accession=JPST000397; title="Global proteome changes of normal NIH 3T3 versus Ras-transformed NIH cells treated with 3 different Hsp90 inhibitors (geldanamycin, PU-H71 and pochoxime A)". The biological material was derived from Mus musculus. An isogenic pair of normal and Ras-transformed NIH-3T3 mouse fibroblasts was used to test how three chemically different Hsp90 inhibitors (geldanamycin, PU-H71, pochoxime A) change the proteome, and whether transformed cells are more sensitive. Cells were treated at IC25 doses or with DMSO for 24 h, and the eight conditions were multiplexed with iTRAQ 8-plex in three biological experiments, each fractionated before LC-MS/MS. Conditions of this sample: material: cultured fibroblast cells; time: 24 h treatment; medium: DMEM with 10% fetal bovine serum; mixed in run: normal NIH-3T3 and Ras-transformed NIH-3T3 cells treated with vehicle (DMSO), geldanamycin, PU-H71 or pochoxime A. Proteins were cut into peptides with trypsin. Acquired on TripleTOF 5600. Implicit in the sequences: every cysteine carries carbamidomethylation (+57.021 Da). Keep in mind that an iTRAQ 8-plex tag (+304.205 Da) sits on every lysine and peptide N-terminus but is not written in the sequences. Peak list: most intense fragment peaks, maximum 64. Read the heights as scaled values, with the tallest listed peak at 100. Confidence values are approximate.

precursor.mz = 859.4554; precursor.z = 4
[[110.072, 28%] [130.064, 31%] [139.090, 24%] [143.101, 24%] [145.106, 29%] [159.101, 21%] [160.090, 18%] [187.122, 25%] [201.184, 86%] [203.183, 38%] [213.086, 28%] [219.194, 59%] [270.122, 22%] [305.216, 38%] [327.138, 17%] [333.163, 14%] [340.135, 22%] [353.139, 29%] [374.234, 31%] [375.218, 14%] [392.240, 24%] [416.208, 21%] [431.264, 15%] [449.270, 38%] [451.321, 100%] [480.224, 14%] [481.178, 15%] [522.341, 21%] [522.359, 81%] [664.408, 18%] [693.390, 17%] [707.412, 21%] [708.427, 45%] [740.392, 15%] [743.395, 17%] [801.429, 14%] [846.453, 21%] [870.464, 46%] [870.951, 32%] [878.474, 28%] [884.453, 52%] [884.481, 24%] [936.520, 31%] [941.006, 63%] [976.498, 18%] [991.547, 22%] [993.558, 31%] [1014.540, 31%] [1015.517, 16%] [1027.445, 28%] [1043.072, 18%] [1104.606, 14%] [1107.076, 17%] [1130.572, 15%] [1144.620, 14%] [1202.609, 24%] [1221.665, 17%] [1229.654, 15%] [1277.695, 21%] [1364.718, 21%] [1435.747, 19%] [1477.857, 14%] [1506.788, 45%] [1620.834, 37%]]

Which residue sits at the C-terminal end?
Lysine, K.

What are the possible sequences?
SGPFGQLFRPDNFIFGQTGAGNNWAK
Estimated probability: 99%
Not ruled out: nothing close

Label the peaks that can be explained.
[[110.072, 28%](unknown) [130.064, 31%](unknown) [139.090, 24%](unknown) [143.101, 24%](unknown) [145.106, 29%](unknown) [159.101, 21%](unknown) [160.090, 18%](unknown) [187.122, 25%](unknown) [201.184, 86%](unknown) [203.183, 38%](unknown) [213.086, 28%](unknown) [219.194, 59%](unknown) [270.122, 22%](unknown) [305.216, 38%](tag ion) [327.138, 17%](unknown) [333.163, 14%](unknown) [340.135, 22%](unknown) [353.139, 29%](unknown) [374.234, 31%](unknown) [375.218, 14%](unknown) [392.240, 24%](b1) [416.208, 21%](unknown) [431.264, 15%](b2-18) [449.270, 38%](b2) [451.321, 100%](y1) [480.224, 14%](unknown) [481.178, 15%](unknown) [522.341, 21%](unknown) [522.359, 81%](y2) [664.408, 18%](unknown) [693.390, 17%](b4) [707.412, 21%](unknown) [708.427, 45%](y3) [740.392, 15%](unknown) [743.395, 17%](unknown) [801.429, 14%](unknown) [846.453, 21%](unknown) [870.464, 46%](unknown) [870.951, 32%](unknown) [878.474, 28%](b6) [884.453, 52%](b13^2+) [884.481, 24%](unknown) [936.520, 31%](y5) [941.006, 63%](b14^2+) [976.498, 18%](y6-17) [991.547, 22%](b7) [993.558, 31%](y6) [1014.540, 31%](b15^2+) [1015.517, 16%](unknown) [1027.445, 28%](unknown) [1043.072, 18%](unknown) [1104.606, 14%](unknown) [1107.076, 17%](b17^2+) [1130.572, 15%](unknown) [1144.620, 14%](unknown) [1202.609, 24%](unknown) [1221.665, 17%](unknown) [1229.654, 15%](unknown) [1277.695, 21%](b9-17) [1364.718, 21%](unknown) [1435.747, 19%](unknown) [1477.857, 14%](unknown) [1506.788, 45%](b11) [1620.834, 37%](b12)]

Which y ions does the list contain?
y1, y2, y3, y5 and y6.

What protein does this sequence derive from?
Tubulin beta-6 chain (Tubb6, Q922F4), residues 78 to 103.